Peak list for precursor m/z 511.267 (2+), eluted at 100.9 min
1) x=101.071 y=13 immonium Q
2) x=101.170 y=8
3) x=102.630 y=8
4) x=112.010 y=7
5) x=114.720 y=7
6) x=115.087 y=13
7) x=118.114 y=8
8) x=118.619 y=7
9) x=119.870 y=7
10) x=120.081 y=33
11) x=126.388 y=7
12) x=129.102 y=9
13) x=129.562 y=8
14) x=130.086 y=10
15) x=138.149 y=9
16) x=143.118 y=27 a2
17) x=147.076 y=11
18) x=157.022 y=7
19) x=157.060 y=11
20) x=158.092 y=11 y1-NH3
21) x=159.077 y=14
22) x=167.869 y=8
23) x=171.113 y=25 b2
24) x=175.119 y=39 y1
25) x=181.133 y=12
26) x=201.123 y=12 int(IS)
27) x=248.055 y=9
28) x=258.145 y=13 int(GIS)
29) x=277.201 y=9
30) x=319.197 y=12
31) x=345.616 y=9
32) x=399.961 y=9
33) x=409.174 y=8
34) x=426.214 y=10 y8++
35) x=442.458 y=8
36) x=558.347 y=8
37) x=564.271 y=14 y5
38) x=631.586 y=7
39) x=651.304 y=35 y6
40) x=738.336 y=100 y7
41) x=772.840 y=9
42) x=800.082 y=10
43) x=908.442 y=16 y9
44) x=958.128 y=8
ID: LGISSSSQSR
Assignment confidence: 0.99
Other possibilities: none found
Molecular formula: C40H72N14O17; Bond coverage: 6 of 9; Protein's organism: Brugia malayi; Observed mass: 1020.519 Da

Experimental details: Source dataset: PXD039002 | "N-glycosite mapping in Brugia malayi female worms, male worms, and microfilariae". Species: Brugia malayi. Digestion was done with trypsin. Instrument: Q Exactive.